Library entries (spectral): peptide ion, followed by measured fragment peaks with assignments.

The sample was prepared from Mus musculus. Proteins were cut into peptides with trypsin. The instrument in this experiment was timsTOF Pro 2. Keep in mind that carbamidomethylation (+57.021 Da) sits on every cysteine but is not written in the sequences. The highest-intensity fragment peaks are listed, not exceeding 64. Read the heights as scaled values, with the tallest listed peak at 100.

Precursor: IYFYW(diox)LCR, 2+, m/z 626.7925
199.1026 8
237.0975 5
251.1651 7
277.1529 14 b2
311.1332 15
314.1489 5
315.1264 9
318.1200 10 y2-17
329.2275 7
335.2081 7
357.1765 6
357.1943 6
382.1366 17 int YW(diox)
391.1966 6
398.7595 7
401.1620 6
415.1884 7 y5^2
417.2485 7
419.1901 6
420.2029 6
424.2112 6
443.1904 9
446.2430 7
448.2359 14 y3
450.2732 6
462.1948 6
529.2018 14
558.2599 12
570.2478 6 y7^2
570.8315 26
583.4183 7
600.3332 6
610.2418 7
623.3408 6
643.3342 6
646.2527 8
649.2728 51 y4-17
651.1812 5
652.3026 6
664.2638 6
666.2974 32 y4
670.3728 6
677.3987 5
693.3190 8
702.3990 7
756.4337 7
767.3135 8
768.3964 17
781.4235 5
784.4279 9
829.3604 78 y5
829.4350 6
830.6099 5
834.4395 7
881.4758 16
891.5116 6
895.5173 13
897.5091 20
946.5609 7
947.5670 10
976.4360 100 y6
992.5573 9
1043.6083 42
1139.5002 37 y7
Probability: 90%

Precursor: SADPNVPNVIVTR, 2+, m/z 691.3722
212.1015 4
213.0873 2
228.0953 3
235.1040 3
248.0677 5
274.1009 6 b3
276.0614 24
282.0690 5
283.1760 5
286.0443 2
287.1337 3
300.0788 21
301.0770 3
304.1590 16
311.1688 9 int PNV
319.1042 2
327.1247 5
356.0477 3
371.1555 4 b4
373.0778 3
375.2322 4 y3
391.0882 67
398.1638 2 int ADPN
398.2026 3
399.7419 3 y7^2
415.1870 3
423.1311 7
426.1947 6 int DPNV
456.1687 2
468.1667 2 b5-17
469.2360 3
485.1962 6 b5
488.3140 7 y4
490.2215 36
510.1635 10
538.1558 9
542.2077 2
554.8232 9 y10^2
555.3229 10 y10^2 M+1
556.2697 4 a6
567.2357 3 b6-17
584.2656 13 b6
605.2487 38
623.2465 2
651.2521 3
701.4290 4 y6
716.2802 10
734.2922 93
780.4764 2 y7-18
781.4501 5 y7-17
798.4804 100 y7
826.3905 9
830.3516 3
847.3759 77
897.5481 10 y8
994.4448 49
1010.4691 3
1011.5956 9 y9
1091.4623 4
1092.4573 4
1106.5608 3
1108.6423 10 y10
1109.4753 59
1123.5690 4
Probability: 99%